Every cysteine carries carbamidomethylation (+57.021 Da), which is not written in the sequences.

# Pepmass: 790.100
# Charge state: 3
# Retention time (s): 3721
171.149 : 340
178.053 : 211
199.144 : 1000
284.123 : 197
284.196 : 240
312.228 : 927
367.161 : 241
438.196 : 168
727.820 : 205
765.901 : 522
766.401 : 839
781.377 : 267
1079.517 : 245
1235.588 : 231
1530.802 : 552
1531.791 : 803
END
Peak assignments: y9+ = 1079.517, y14+ = 1530.802, y14++ = 765.901, b2+ = 199.144, b3+ = 312.228, a2+ = 171.149, int APD = 284.123, int VLA = 284.196, y14++ M+1 = 766.401
Likeliest peptide: VVLAPDATAPVVGVSVHYDVGFR - tentative
Neutral mass: 2367.278 Da

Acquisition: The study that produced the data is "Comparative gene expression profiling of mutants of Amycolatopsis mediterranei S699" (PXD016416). The sample analysed here came from Amycolatopsis mediterranei S699. Recorded for this sample: material: cells. Protease used: trypsin. For these measurements the instrument was Q Exactive.